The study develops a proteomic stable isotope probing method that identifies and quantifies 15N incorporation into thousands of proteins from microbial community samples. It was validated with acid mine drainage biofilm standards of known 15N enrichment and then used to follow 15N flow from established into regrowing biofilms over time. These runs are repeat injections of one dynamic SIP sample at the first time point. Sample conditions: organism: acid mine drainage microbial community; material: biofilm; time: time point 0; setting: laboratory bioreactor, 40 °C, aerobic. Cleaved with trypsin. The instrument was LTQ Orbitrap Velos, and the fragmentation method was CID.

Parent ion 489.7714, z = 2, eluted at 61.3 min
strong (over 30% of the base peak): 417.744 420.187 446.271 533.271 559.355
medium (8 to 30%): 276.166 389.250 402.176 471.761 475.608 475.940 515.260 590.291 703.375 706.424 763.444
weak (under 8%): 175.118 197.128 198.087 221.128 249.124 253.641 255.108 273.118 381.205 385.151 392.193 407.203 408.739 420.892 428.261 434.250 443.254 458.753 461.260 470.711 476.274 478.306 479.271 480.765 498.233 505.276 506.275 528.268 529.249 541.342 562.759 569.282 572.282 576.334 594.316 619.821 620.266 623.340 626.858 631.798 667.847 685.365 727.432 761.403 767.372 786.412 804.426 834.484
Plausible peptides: {"GSAGFIGLTR": "very strong"}
Modifications: none; Backbone bonds with an ion: 9 of 9; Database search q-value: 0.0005; Measured neutral mass: 977.528 Da; Order taken from the database: none
Peak annotations: 175.118 y1, 276.166 y2, 389.250 y3, 446.271 y4, 559.355 y5, 706.424 y6, 763.444 y7, 834.484 y8, 417.744 y8++, 461.260 y9++, 273.118 b4, 420.187 b5, 533.271 b6, 590.291 b7, 703.375 b8, 804.426 b9, 428.261 y4-H2O, 541.342 y5-H2O, 408.739 y8-H2O++, 198.087 b3-H2O, 255.108 b4-H2O, 402.176 b5-H2O, 515.260 b6-H2O, 572.282 b7-H2O, 685.365 b8-H2O, 786.412 b9-H2O, 392.193 a5, 505.276 a6, 480.765 p-H2O++